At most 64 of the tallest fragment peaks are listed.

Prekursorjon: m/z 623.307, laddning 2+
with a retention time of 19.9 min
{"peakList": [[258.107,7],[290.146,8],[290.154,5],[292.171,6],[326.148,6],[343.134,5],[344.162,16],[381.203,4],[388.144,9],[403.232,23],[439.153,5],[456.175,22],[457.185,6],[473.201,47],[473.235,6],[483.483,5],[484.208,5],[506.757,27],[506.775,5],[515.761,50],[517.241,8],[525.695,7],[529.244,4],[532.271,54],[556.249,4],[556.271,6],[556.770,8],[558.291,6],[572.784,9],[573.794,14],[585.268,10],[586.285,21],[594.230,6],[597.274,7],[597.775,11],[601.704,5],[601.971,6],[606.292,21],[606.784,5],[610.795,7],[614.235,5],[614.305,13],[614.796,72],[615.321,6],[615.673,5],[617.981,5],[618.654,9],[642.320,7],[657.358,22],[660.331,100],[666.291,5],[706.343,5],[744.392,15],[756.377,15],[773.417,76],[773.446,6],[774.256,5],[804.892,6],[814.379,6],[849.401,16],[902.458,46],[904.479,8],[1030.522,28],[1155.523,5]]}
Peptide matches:
- TNQELQDELR, probability 0.99
Modified residues: none
Bond coverage: 6 of 9
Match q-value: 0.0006
Protein match: Protein MCM10 homolog (MCM10, F1N1H5)
Residues: 111-120
Observed mass: 1244.599 Da
Residues the ladder does not order: D7-R10
Annotation:
| m/z | ion |
|---|---|
| 258.11 | internal QE |
| 326.15 | b3-18 |
| 344.16 | b3 |
| 456.18 | b4-17 |
| 473.20 | b4 |
| 506.76 | y8-18^2 |
| 515.76 | y8^2 |
| 532.27 | y4 |
| 558.29 | a5 |
| 572.78 | y9^2 |
| 586.29 | b5 |
| 614.31 | parent-18^2 |
| 614.80 | parent-17^2 |
| 642.32 | y5-18 |
| 660.33 | y5 |
| 773.42 | y6 |
| 902.46 | y7 |
| 1030.52 | y8 |

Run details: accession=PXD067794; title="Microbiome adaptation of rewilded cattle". Source species: Bos taurus. Sample conditions: material: feces; setting: rewilded free-ranging herd, forest and coastal foraging; extract: microbial cell protein, in-gel tryptic digest. enzyme=trypsin. The peptides were measured on timsTOF Pro.